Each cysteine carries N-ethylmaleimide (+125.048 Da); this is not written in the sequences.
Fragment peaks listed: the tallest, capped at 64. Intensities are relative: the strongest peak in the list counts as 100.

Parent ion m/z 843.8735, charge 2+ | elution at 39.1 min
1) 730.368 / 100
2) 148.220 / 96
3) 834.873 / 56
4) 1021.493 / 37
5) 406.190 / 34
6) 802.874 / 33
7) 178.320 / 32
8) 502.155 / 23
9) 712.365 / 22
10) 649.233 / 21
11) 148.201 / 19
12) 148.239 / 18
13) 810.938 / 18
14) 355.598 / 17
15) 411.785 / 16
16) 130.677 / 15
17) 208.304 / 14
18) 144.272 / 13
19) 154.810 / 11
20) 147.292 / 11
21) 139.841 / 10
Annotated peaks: y4 = 406.19, y7 = 730.37, y9 = 1021.49, y7-H2O = 712.37, b4-NH3 = 502.16, b5-NH3 = 649.23, precursor-H2O++ = 834.87
Assignment: QM[Oxidation]DQFYQPQVGSDK
P(correct): 0.60
Other contenders: another sequence or form, probability 0.40
Measured neutral mass: 1685.732 Da

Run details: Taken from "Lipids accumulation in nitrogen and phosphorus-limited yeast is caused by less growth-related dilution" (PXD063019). The study covers Yarrowia lipolytica and Rhodotorula toruloides. Sample conditions: strain: IFO0880; material: cells; method: label-free data-dependent acquisition, Orbitrap Fusion Lumos. Cleaved with trypsin. Fragmentation was done with HCD.